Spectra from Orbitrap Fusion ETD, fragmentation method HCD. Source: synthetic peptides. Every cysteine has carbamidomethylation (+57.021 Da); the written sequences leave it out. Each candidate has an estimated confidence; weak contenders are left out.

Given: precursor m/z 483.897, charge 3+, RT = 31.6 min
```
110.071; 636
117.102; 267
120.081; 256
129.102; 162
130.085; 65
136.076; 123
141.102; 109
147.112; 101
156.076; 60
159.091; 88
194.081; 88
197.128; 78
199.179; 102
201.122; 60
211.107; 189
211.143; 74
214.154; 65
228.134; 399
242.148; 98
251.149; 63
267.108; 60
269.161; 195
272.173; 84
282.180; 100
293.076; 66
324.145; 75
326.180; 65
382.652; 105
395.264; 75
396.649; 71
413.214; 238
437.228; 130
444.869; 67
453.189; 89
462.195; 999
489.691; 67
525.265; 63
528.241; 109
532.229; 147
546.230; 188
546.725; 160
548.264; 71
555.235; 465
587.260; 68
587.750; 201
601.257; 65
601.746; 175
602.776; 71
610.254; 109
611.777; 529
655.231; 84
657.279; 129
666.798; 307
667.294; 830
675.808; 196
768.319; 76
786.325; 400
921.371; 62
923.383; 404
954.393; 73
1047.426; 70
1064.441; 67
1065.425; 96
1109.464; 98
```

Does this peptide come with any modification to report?
No modification to report.

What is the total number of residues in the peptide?
Residue count: 12.

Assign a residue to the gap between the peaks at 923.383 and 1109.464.
The residue mass of tryptophan (W) is 186.079, which matches the gap of 186.081.

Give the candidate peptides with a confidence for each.
VQLWHEEDSGHL (0.99)

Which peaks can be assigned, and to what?
imm. H = 110.071 | imm. W = 159.091 | b2-NH3+ = 211.107 | internal QL-CO = 214.154 | b2+ = 228.134 | internal QL = 242.148 | y2-H2O+ = 251.149 | internal HE = 267.108 | y2+ = 269.161 | internal WH = 324.145 | y3+ = 326.180 | y4+ = 413.214 | internal LWH = 437.228 | y8-H2O++ = 453.189 | y8++ = 462.195 | y5+ = 528.241 | y9-H2O++ = 546.230 | y9-H2O++ M+1 = 546.725 | y9++ = 555.235 | y10-H2O++ = 602.776 | y10++ = 611.777 | y6+ = 657.279 | y11-H2O++ = 666.798 | y11-NH3++ = 667.294 | y11++ = 675.808 | y7-H2O+ = 768.319 | y7+ = 786.325 | y8+ = 923.383 | y9+ = 1109.464